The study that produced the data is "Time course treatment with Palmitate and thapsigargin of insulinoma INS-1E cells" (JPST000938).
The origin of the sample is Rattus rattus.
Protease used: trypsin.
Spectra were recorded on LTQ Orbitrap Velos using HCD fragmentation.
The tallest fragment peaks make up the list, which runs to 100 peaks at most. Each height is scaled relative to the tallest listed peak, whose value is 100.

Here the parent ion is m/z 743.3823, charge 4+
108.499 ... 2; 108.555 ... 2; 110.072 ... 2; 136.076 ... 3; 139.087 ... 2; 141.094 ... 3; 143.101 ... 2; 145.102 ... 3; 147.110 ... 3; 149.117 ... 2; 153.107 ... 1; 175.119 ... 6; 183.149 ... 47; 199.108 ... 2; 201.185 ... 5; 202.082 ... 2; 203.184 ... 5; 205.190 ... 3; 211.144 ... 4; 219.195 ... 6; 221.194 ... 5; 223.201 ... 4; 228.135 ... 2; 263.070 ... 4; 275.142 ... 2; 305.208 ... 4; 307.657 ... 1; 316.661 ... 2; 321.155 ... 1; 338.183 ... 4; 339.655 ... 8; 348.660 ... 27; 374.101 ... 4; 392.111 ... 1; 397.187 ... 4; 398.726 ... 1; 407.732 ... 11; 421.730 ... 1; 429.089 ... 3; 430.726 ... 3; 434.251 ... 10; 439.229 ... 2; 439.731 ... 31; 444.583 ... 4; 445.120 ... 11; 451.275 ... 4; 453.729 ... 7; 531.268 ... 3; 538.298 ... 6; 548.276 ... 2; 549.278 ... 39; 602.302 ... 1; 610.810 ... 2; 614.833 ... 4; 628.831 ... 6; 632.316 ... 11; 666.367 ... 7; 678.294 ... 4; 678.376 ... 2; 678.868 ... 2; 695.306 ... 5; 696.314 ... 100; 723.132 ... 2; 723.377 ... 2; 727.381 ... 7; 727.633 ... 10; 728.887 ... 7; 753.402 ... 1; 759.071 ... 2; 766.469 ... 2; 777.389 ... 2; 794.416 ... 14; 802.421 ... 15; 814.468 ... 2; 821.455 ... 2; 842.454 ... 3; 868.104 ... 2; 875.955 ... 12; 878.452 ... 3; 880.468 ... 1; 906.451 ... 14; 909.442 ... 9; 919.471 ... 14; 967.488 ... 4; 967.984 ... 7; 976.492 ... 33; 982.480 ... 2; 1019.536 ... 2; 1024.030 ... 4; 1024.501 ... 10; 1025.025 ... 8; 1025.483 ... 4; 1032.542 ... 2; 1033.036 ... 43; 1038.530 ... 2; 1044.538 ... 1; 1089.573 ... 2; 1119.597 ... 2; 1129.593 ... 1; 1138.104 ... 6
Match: (itraq8)-EDM(ox)PIINSFFK(itraq8)DDQQSLYR
Confidence in the match: secure
Alternatives: -
Modified residues: an iTRAQ 8-plex tag on the N-terminus, oxidation on M3 and an iTRAQ 8-plex tag on K11
Chemical formula: C118[13C]14H204N32[15N]2O41S
Theoretical neutral mass: 2969.5054 Da
Mass error: -1.8 ppm
Bonds covered: 15 of 18
Precursor neutral mass: 2969.500 Da
Order not shown by the fragments: K11-D12, S16-L17
Peak labels: 175.12 is y1 | 338.18 is y2 | 538.30 is y4 | 794.42 is y6 | 909.44 is y7 | 728.89 is y9++ | 802.42 is y10++ | 875.96 is y11++ | 919.47 is y12++ | 976.49 is y13++ | 1033.04 is y14++ | 1089.57 is y15++ | 1138.10 is y16++ | 759.07 is y16+++ | 434.25 is b1 | 549.28 is b2 | 696.31 is b3 | 906.45 is b5 | 1019.54 is b6 | 321.16 is y2-NH3 | 777.39 is y6-NH3 | 967.49 is y13-H2O++ | 967.98 is y13-NH3++ | 1024.03 is y14-H2O++ | 1129.59 is y16-NH3++ | 531.27 is b2-H2O | 632.32 is b3-CH4SO | 842.45 is b5-CH4SO | 878.45 is a5 | 727.38 is p-CH4SO++++ | 183.15 is int(PI-CO) | 202.08 is int(NS) | 211.14 is int(PI) | 228.14 is int(IN) | 263.07 is int(DM(ox)) | 814.47 is int(SFFK(itraq8)) | 136.08 is imm(Y) | 305.21 is tag ion | 727.63 is p-CH4SO++++ isotope